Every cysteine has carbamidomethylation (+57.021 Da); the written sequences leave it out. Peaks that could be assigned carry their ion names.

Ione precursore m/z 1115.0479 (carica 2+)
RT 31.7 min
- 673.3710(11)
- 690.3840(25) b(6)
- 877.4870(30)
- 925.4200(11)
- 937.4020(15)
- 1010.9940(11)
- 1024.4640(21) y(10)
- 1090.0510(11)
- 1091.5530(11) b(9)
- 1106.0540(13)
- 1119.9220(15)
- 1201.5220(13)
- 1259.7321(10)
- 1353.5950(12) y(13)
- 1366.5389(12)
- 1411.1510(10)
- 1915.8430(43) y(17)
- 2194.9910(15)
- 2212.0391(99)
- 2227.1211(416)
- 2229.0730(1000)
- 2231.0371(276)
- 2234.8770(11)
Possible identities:
#1 ILSYNVWNTNPSSDVYGSGR: 0.90
Formula: C98H145N27O33
Calculated monoisotopic mass: 2228.0498 Da
Intensity explained: 5%
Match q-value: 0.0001
Residues the ladder does not order: I1-S3, Y4-V6, N8-T9, P11-R20

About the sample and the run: Sample from Phytophthora nicotianae. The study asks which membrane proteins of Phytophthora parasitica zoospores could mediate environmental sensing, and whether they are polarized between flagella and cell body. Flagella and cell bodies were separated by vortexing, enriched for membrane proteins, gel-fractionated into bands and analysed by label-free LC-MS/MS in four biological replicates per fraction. Conditions of this sample: material: zoospore flagella membrane fraction; time: zoospore stage; medium: V8 liquid medium, then 2% water agar for 7 days, zoospores released in water; extract: membrane-enriched (Mem-PER), SDS-PAGE gel band in-gel tryptic digest. Digestion protease: trypsin. Spectra were acquired on timsTOF Pro.